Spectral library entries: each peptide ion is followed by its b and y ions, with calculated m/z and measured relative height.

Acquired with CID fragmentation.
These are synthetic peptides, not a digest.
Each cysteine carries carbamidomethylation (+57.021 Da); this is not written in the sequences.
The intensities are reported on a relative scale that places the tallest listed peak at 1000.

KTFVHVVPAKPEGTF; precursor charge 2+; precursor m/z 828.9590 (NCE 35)
267.134 1 [y2]; 324.155 8 [y3]; 377.218 5 [b3]; 453.198 4 [y4]; 476.287 68 [b4]; 550.251 413 [y5]; 554.337 12 [b10^2+]; 591.319 27 [y11^2+];
602.864 12 [b11^2+]; 613.346 120 [b5]; 640.854 11 [y12^2+]; 667.385 80 [b12^2+]; 678.346 86 [y6]; 695.896 39 [b13^2+]; 712.414 359 [b6]; 714.388 38 [y13^2+];
746.420 135 [b14^2+]; 749.383 29 [y7]; 764.912 120 [y14^2+]; 811.482 1000 [b7]; 846.436 743 [y8]; 908.535 12 [b8]; 945.504 430 [y9]; 979.572 69 [b9];
1044.572 148 [y10]; 1107.667 311 [b10]; 1181.631 243 [y11]; 1204.720 3 [b11]; 1280.700 20 [y12]; 1333.763 4 [b12]; 1390.784 2 [b13]; 1427.768 16 [y13];
1528.816 7 [y14]

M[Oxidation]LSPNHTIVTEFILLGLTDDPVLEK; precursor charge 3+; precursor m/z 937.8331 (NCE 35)
276.155 20 [y2]; 293.184 17 [y5^2+]; 348.159 28 [b3]; 389.239 110 [y3]; 399.184 30 [b7^2+]; 408.211 19 [y7^2+]; 445.212 42 [b4]; 488.308 124 [y4];
505.260 44 [b9^2+]; 515.277 37 [y9^2+]; 559.254 31 [b5]; 585.361 279 [y5]; 600.330 76 [y11^2+]; 620.306 102 [b11^2+]; 693.840 117 [b12^2+]; 696.313 82 [b6];
700.388 269 [y6]; 713.414 85 [y13^2+]; 750.382 323 [b13^2+]; 797.361 139 [b7]; 806.924 414 [b14^2+]; 815.415 633 [y7]; 851.469 486 [y15^2+]; 863.466 756 [b15^2+];
891.977 661 [b16^2+]; 910.445 447 [b8]; 916.462 878 [y8]; 948.519 50 [b17^2+]; 951.527 52 [y17^2+]; 999.042 1000 [b18^2+]; 1009.514 143 [b9]; 1029.546 288 [y9];
1056.556 407 [b19^2+]; 1058.593 90 [y19^2+]; 1086.568 626 [y10]; 1110.561 206 [b10]; 1114.069 343 [b20^2+]; 1127.122 149 [y20^2+]; 1162.596 275 [b21^2+]; 1184.144 46 [y21^2+];
1199.652 225 [y11]; 1212.130 217 [b22^2+]; 1232.670 76 [y22^2+]; 1239.604 113 [b11]; 1268.672 439 [b23^2+]; 1312.736 75 [y12]; 1332.728 317 [y24^2+]; 1333.193 317 [b24^2+];
1386.672 47 [b12]; 1425.820 12 [y13]; 1499.756 41 [b13]; 1572.888 15 [y14]; 1612.840 44 [b14]; 1725.924 21 [b15]; 1782.946 4 [b16]; 1896.030 3 [b17]

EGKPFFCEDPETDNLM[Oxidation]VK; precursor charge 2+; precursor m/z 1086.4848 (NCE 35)
315.166 8 [b3]; 393.217 30 [y3]; 412.219 2 [b4]; 506.301 12 [y4]; 559.287 26 [b5]; 589.274 4 [y10^2+]; 604.258 4 [b10^2+]; 620.344 193 [y5];
706.356 49 [b6]; 719.303 3 [b12^2+]; 735.371 27 [y6]; 836.418 60 [y7]; 866.387 36 [b7]; 890.380 1 [b15^2+]; 929.405 295 [y15^2+]; 963.898 35 [b16^2+];
965.461 11 [y8]; 993.453 120 [y16^2+]; 995.429 63 [b8]; 1013.432 60 [b17^2+]; 1062.514 1000 [y9]; 1110.456 493 [b9]; 1177.541 105 [y10]; 1207.509 3 [b10];
1306.583 56 [y11]; 1336.551 36 [b11]; 1437.599 15 [b12]; 1466.614 101 [y12]; 1552.626 102 [b13]; 1613.682 66 [y13]; 1666.669 5 [b14]; 1760.751 9 [y14];
1779.753 15 [b15]; 1857.803 116 [y15]; 1926.788 7 [b16]

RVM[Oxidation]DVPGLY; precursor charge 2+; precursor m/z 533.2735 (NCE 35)
182.081 835 [y1]; 256.177 28 [b2]; 295.165 182 [y2]; 309.157 1 [b5^2+]; 352.187 122 [y3]; 386.195 534 [b7^2+]; 403.212 68 [b3]; 442.737 767 [b8^2+];
449.239 166 [y4]; 548.308 14 [y5]; 617.308 201 [b5]; 663.335 9 [y6]; 714.360 43 [b6]; 771.382 140 [b7]; 810.370 8 [y7]; 884.466 1000 [b8];
909.439 15 [y8]

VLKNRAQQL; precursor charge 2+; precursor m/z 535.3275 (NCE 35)
213.160 88 [b2]; 228.152 3 [b4^2+]; 260.160 85 [y2]; 308.182 1 [y5^2+]; 341.255 23 [b3]; 341.722 13 [b6^2+]; 365.204 8 [y6^2+]; 388.219 22 [y3];
405.751 53 [b7^2+]; 429.251 1000 [y7^2+]; 455.298 72 [b4]; 459.256 32 [y4]; 469.780 279 [b8^2+]; 485.793 294 [y8^2+]; 611.399 68 [b5]; 615.357 91 [y5];
682.436 88 [b6]; 729.400 466 [y6]; 810.494 372 [b7]; 857.495 321 [y7]; 938.553 7 [b8]; 970.579 7 [y8]

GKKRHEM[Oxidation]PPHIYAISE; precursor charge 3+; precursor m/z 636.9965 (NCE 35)
186.124 1 [b2]; 235.092 97 [y2]; 304.193 1 [b5^2+]; 314.219 1 [b3]; 348.177 13 [y3]; 368.714 6 [b6^2+]; 419.214 4 [y4]; 442.232 10 [b7^2+];
465.240 1 [y8^2+]; 470.320 2 [b4]; 490.758 1 [b8^2+]; 582.277 272 [y5]; 607.814 43 [b10^2+]; 664.356 84 [b11^2+]; 695.361 5 [y6]; 720.335 1 [y12^2+];
736.421 6 [b6]; 745.888 91 [b12^2+]; 781.406 296 [b13^2+]; 798.385 6 [y13^2+]; 832.420 3 [y7]; 837.948 1000 [b14^2+]; 862.433 19 [y14^2+]; 881.464 255 [b15^2+];
883.457 11 [b7]; 926.480 1 [y15^2+]; 929.473 2 [y8]; 980.509 1 [b8]; 1026.526 6 [y9]; 1173.561 1 [y10]; 1214.621 1 [b10]; 1302.604 1 [y11];
1327.705 1 [b11]

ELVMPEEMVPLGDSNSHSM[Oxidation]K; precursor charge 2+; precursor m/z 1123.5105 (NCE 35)
342.202 14 [b3]; 381.180 12 [y3]; 473.243 16 [b4]; 518.239 8 [y4]; 546.243 5 [y10^2+]; 570.296 8 [b5]; 605.271 12 [y5]; 644.304 4 [y12^2+];
699.338 17 [b6]; 709.824 6 [y13^2+]; 719.314 10 [y6]; 774.345 10 [y14^2+]; 806.346 91 [y7]; 828.381 59 [b7]; 838.866 13 [y15^2+]; 887.393 300 [y16^2+];
921.373 71 [y8]; 933.424 3 [b17^2+]; 952.913 212 [y17^2+]; 959.421 132 [b8]; 978.395 99 [y9]; 1002.447 76 [y18^2+]; 1050.458 27 [b19^2+]; 1058.490 308 [b9];
1091.479 483 [y10]; 1155.542 6 [b10]; 1188.531 1000 [y11]; 1268.626 18 [b11]; 1287.600 112 [y12]; 1325.648 6 [b12]; 1418.640 70 [y13]; 1440.675 30 [b13];
1527.707 5 [b14]; 1547.683 56 [y14]; 1641.750 11 [b15]; 1676.725 13 [y15]; 1728.782 9 [b16]; 1773.778 207 [y16]; 1865.841 14 [b17]; 1904.819 14 [y17]

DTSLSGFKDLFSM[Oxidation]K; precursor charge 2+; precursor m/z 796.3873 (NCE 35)
294.148 87 [y2]; 304.114 42 [b3]; 381.180 187 [y3]; 417.198 24 [b4]; 476.225 15 [b9^2+]; 504.230 63 [b5]; 528.249 148 [y4]; 544.776 31 [y9^2+];
561.251 42 [b6]; 588.292 199 [y10^2+]; 606.301 48 [b11^2+]; 641.333 434 [y5]; 644.834 156 [y11^2+]; 688.350 406 [y12^2+]; 708.320 94 [b7]; 723.334 70 [b13^2+];
738.874 1000 [y13^2+]; 756.360 236 [y6]; 836.415 62 [b8]; 884.455 220 [y7]; 951.442 522 [b9]; 1031.523 68 [y8]; 1064.526 204 [b10]; 1088.544 340 [y9];
1175.577 529 [y10]; 1211.594 164 [b11]; 1288.661 47 [y11]; 1298.626 55 [b12]; 1375.693 32 [y12]; 1445.662 93 [b13]

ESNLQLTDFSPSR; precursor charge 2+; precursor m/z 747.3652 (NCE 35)
217.082 2 [b2]; 262.151 13 [y2]; 331.125 66 [b3]; 359.204 558 [y3]; 444.209 127 [b4]; 446.236 855 [y4]; 572.267 145 [b5]; 582.306 26 [y10^2+];
593.304 314 [y5]; 639.328 101 [y11^2+]; 682.844 18 [y12^2+]; 685.352 238 [b6]; 708.331 635 [y6]; 786.399 96 [b7]; 809.379 1000 [y7]; 901.426 104 [b8];
922.463 926 [y8]; 1048.495 222 [b9]; 1050.521 586 [y9]; 1135.527 231 [b10]; 1163.605 74 [y10]; 1232.579 8 [b11]; 1277.648 29 [y11]; 1319.611 18 [b12]

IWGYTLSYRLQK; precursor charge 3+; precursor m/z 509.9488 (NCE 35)
147.113 1 [y1]; 275.171 1 [y2]; 300.171 109 [b2]; 354.214 1 [y5^2+]; 357.192 6 [b3]; 388.255 1 [y3]; 397.730 4 [y6^2+]; 454.272 4 [y7^2+];
504.795 6 [y8^2+]; 520.255 1 [b4]; 544.357 1 [y4]; 586.327 17 [y9^2+]; 614.838 1000 [y10^2+]; 621.303 3 [b5]; 627.338 1 [b10^2+]; 691.367 4 [b11^2+];
707.420 4 [y5]; 707.878 303 [y11^2+]; 734.387 1 [b6]; 794.452 3 [y6]; 821.419 1 [b7]; 907.536 1 [y7]; 1008.584 1 [y8]; 1171.647 1 [y9];
1253.668 1 [b10]

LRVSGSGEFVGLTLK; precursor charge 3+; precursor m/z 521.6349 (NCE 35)
147.113 2 [y1]; 181.126 4 [y3^2+]; 185.134 8 [b3^2+]; 257.161 5 [b5^2+]; 260.197 55 [y2]; 266.179 1 [y5^2+]; 270.192 37 [b2]; 300.677 18 [b6^2+];
315.713 94 [y6^2+]; 329.188 28 [b7^2+]; 361.245 106 [y3]; 369.261 15 [b3]; 389.247 358 [y7^2+]; 393.709 341 [b8^2+]; 456.293 46 [b4]; 467.243 548 [b9^2+];
474.329 114 [y4]; 482.279 64 [y9^2+]; 513.314 136 [b5]; 516.777 22 [b10^2+]; 531.350 1000 [y5]; 545.288 146 [b11^2+]; 554.306 39 [y11^2+]; 600.346 67 [b6];
601.830 118 [b12^2+]; 630.419 455 [y6]; 647.356 40 [y13^2+]; 652.354 242 [b13^2+]; 657.368 33 [b7]; 708.896 98 [b14^2+]; 725.407 38 [y14^2+]; 777.487 296 [y7];
786.410 220 [b8]; 906.529 11 [y8]; 933.479 111 [b9]; 963.551 8 [y9]; 1089.569 1 [b11]; 1202.653 2 [b12]

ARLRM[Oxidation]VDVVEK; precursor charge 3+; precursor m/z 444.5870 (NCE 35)
147.113 112 [y1]; 171.118 5 [b3^2+]; 188.116 4 [y3^2+]; 228.146 21 [b2]; 249.169 37 [b4^2+]; 276.155 54 [y2]; 295.163 1 [y5^2+]; 322.687 15 [b5^2+];
341.230 10 [b3]; 372.221 18 [b6^2+]; 375.224 25 [y3]; 429.734 486 [b7^2+]; 474.292 129 [y4]; 479.269 171 [b8^2+]; 496.266 20 [y8^2+]; 528.803 580 [b9^2+];
552.808 65 [y9^2+]; 589.319 35 [y5]; 593.324 1000 [b10^2+]; 644.366 1 [b5]; 688.388 17 [y6]; 743.435 2 [b6]; 835.423 6 [y7]; 858.461 1 [b7];
957.530 3 [b8]